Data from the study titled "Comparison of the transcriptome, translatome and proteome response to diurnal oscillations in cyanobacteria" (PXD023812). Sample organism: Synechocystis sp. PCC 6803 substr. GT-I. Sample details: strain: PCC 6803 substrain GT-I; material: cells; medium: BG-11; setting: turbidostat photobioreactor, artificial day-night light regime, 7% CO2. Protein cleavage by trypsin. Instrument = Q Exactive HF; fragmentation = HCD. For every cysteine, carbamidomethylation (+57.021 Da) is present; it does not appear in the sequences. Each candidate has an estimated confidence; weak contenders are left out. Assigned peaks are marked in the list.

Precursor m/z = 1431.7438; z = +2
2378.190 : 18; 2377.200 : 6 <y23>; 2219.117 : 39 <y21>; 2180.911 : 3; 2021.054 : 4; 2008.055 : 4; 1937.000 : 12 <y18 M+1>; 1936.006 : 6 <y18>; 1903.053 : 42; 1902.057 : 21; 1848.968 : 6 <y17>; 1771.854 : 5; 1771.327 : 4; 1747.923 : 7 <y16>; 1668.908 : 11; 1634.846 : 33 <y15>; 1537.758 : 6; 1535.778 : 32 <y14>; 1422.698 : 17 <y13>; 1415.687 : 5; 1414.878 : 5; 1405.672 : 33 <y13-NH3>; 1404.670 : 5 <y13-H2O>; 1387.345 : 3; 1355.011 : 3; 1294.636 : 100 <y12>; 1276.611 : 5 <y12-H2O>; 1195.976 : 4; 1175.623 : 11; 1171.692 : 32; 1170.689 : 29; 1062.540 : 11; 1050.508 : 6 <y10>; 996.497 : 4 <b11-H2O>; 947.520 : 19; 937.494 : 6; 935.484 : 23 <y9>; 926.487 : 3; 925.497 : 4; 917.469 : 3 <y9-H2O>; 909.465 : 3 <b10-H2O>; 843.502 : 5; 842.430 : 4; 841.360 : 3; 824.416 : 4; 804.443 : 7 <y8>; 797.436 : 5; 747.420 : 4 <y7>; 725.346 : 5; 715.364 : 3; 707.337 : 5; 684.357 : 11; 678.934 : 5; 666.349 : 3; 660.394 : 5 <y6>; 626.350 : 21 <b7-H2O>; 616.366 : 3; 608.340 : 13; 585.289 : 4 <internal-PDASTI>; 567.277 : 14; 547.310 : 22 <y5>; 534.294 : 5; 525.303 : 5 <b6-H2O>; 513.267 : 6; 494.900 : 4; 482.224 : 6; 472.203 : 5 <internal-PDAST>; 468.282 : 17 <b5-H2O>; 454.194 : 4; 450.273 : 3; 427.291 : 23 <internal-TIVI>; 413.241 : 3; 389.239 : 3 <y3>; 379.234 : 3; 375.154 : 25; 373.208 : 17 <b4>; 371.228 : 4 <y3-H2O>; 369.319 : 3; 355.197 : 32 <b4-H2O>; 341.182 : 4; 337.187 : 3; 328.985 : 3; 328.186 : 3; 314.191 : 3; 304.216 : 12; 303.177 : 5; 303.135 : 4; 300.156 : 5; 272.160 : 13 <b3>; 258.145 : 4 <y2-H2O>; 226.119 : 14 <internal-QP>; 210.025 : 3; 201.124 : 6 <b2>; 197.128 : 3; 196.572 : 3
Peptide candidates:
* SLATIGTPDASTIVIQPFDMGSIGTIEK: 0.99
Mods: none
Error: -0.1 ppm
Explained intensity: 55%
Cleavages seen: 19 of 27
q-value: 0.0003
Organism: Synechocystis sp.
Neutral mass: 2861.473 Da